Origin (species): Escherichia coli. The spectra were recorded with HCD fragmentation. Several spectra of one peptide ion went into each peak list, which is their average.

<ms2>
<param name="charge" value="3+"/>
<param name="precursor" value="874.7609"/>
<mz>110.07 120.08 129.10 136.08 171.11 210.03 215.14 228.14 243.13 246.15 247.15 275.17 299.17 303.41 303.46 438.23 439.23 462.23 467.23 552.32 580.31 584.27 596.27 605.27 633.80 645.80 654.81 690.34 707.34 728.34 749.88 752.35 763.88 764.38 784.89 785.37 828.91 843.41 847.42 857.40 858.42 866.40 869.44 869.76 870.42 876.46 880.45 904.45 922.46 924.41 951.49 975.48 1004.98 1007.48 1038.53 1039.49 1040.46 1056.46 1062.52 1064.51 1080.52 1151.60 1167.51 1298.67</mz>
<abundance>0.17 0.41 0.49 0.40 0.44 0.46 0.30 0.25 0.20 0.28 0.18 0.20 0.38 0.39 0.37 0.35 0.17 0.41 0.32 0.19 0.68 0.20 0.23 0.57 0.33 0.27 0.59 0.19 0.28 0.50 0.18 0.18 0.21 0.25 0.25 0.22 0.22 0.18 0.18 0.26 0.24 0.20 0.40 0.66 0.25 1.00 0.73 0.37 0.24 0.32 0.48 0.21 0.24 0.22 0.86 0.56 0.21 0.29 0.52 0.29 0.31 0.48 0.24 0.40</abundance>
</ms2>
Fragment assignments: 243.13: b2+, 467.23: b4+, 580.31: b5+, 752.35: b7+, 924.41: b9+, 584.27: b11++, 633.80: b12++, 707.34: b13++, 763.88: b14++, 1064.51: b21++, 215.14: a2+, 439.23: a4+, 552.32: a5+, 110.07: immonium H, 120.08: immonium F, 136.08: immonium Y, 764.38: b14++ iso1
Putative peptide: IESHLGDGDDKVFLSAGSAN[Deamidated]IYAGKG (fairly confident)
Monoisotopic mass: 2621.2609 Da
Stretches of unproven order: I1-E2, S3-H4, G6-D7, G8-D9, D10-K11, S15-I21, Y22-G26